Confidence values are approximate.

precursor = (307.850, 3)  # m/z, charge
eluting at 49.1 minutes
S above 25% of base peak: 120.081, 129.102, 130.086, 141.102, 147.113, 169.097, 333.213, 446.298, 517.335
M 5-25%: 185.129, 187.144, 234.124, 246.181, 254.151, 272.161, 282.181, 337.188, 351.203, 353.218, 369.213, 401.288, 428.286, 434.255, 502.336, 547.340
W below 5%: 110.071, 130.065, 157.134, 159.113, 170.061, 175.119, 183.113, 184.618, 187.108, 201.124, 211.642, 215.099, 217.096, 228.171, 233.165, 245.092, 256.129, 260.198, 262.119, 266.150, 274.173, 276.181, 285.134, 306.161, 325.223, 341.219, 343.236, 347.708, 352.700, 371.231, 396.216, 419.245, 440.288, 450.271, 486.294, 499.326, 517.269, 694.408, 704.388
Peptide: INFLMRK
Posterior probability: 65%
Other possibilities: anything else (prob. 35%)
Neutral mass: 920.528 Da
Marked peaks:
- imm(F), 120.08
- y1-H2O, 129.10
- y1-NH3, 130.09
- y1, 147.11
- y4^2, 274.17
- y5^2, 347.71
- y6-NH3^2, 396.22
- y3, 434.26
- y4, 547.34
- y5, 694.41

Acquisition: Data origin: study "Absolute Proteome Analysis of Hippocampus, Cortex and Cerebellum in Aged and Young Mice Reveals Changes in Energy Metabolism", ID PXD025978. Taxon: Mus musculus. Cleavage enzyme: trypsin. The measurements used Q Exactive HF as the mass spectrometer and HCD for fragmentation.